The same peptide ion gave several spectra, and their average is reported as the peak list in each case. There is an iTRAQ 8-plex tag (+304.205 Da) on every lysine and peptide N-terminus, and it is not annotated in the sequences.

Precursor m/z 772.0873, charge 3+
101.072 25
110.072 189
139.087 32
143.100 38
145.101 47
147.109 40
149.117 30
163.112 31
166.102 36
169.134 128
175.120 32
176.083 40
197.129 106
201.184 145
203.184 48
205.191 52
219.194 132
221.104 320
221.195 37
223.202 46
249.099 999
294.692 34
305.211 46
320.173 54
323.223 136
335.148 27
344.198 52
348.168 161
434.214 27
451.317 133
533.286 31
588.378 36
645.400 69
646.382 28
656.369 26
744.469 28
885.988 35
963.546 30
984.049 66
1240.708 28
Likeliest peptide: Q(pyro)HVPVFVTDEMVGHK, probability 90%
PTMs: cyclisation to pyroglutamate on Q1 | Chemical formula: C91[13C]14H164N26[15N]2O28S | Explained intensity: 15% | Source protein: Small ribosomal subunit protein uS19 (rpsS, P0A7U3) | Position in protein: 56-70 | Order not fixed by the main ion series: Q1-M11
Interpreted peaks: 451.317: y1 +K, 588.378: y2 +H, 294.692: y2^2+, 645.400: y3 +G, 744.469: y4 +V, 110.072: imm(H), 305.211: cleaved tag

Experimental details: Sample species: Escherichia coli. Fragmentation type: HCD.